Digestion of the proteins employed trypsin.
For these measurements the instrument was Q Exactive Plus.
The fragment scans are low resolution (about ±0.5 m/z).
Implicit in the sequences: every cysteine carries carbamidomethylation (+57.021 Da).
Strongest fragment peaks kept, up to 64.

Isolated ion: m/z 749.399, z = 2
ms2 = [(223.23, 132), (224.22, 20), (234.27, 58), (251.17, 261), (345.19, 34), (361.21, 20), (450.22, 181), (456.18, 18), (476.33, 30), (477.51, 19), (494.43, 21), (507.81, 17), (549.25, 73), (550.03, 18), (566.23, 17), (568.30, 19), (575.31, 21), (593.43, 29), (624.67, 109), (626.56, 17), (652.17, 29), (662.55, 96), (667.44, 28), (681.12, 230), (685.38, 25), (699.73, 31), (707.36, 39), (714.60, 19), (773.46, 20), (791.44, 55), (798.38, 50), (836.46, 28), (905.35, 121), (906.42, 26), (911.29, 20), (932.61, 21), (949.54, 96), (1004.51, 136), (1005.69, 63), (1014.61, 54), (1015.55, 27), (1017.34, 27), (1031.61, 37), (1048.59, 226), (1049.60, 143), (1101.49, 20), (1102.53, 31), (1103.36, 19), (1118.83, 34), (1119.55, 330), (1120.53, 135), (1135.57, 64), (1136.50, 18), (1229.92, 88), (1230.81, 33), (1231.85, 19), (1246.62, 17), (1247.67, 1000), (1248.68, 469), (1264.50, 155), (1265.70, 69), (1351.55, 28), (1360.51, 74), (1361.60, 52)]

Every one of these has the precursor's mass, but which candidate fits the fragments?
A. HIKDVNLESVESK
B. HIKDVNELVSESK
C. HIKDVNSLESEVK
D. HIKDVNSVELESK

Selected: B, HIKDVNELVSESK. How many b and y ions match? 19 for A, 23 for B, 14 for C and 18 for D.

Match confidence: secure, 99%
Interpreted peaks: 223.23 [a2] | 234.27 [y2] | 251.17 [b2] | 345.19 [y3-H2O] | 361.21 [b3-H2O] | 450.22 [y4] | 476.33 [b4-H2O] | 549.25 [y5] | 575.31 [b5-H2O] | 593.43 [b5] | 624.67 [y11++] | 662.55 [y6] | 681.12 [y12++] | 707.36 [b6] | 773.46 [y7-H2O] | 791.44 [y7] | 836.46 [b7] | 905.35 [y8] | 906.42 [y8 M+1] | 932.61 [b8-NH3] | 949.54 [b8] | 1004.51 [y9] | 1005.69 [y9 M+1] | 1031.61 [b9-NH3] | 1048.59 [b9] | 1049.60 [b9 M+1] | 1101.49 [y10-H2O] | 1102.53 [y10-NH3] | 1103.36 [y10-NH3 M+1] | 1119.55 [y10] | 1120.53 [y10 M+1] | 1135.57 [b10] | 1136.50 [b10 M+1] | 1246.62 [b11-H2O] | 1247.67 [y11] | 1248.68 [y11 M+1] | 1264.50 [b11] | 1265.70 [b11 M+1] | 1351.55 [b12]